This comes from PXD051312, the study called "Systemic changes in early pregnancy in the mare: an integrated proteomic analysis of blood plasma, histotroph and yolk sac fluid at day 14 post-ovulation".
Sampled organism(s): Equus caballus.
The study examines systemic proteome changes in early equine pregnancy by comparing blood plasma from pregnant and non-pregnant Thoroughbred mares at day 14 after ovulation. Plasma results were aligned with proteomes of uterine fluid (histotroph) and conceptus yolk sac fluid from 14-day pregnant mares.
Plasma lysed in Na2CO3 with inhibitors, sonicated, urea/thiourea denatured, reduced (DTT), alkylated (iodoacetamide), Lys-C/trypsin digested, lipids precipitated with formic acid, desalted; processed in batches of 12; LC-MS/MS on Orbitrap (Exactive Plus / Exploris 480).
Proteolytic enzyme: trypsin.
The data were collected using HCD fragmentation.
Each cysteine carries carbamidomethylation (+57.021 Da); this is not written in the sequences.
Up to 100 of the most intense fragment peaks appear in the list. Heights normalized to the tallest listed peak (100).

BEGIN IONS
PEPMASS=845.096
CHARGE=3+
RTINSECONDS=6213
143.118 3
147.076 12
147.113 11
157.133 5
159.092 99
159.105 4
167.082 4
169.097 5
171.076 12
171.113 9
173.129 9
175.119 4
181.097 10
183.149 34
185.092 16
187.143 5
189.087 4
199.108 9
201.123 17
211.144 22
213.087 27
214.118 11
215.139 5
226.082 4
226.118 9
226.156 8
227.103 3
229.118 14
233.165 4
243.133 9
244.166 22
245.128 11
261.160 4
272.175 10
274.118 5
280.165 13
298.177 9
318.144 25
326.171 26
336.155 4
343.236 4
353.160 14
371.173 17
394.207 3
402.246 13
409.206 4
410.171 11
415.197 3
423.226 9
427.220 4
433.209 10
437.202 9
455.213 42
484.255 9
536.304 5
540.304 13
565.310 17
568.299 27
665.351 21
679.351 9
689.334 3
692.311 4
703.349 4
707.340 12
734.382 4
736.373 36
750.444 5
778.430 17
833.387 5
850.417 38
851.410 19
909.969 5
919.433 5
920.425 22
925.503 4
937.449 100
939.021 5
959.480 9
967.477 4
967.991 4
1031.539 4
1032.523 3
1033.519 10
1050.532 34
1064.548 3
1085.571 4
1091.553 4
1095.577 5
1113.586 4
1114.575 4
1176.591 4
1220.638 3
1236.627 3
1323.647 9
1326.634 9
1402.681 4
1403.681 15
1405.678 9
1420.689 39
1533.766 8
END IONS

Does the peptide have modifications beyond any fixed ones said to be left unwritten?
No, none to report.

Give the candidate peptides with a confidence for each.
STFPLPDLELPSWLSNGNYRVQ - 0.99

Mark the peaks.
ion	m/z
y1	147.076
immonium W	159.092
PS-H2O internal	167.082
b2-H2O	171.076
LS-CO internal	173.129
PL-CO internal	183.149
PS internal	185.092
b2	189.087
LS internal	201.123
PL internal	211.144
PD internal	213.087
LE-CO internal	215.139
y2-NH3	229.118
LE internal	243.133
FP internal	245.128
SW internal	274.118
LPS-H2O internal	280.165
LPS internal	298.177
b3-H2O	318.144
LPD internal	326.171
b3	336.155
PSW-H2O internal	353.160
PSW internal	371.173
y3	402.246
b4-H2O	415.197
PLPD internal	423.226
ELPS internal	427.220
b4	433.209
PDLE internal	455.213
LPSW internal	484.255
PLPDL internal	536.304
y4	565.310
PDLEL internal	568.299
PLPDLE internal	665.351
y5	679.351
y6	736.373
y7-NH3	833.387
y7	850.417
y8-H2O	919.433
y8-NH3	920.425
y8	937.449
y9-H2O	1032.523
y9	1050.532
b10-H2O	1095.577
b10	1113.586
y11	1323.647
y12-H2O	1402.681
y12-NH3	1403.681
y12	1420.689

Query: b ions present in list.
b2, b3, b4 and b10.

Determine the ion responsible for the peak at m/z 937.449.
The identity of the m/z 937.449 peak is y8: the last 8 residues (SNGNYRVQ), charge 1+.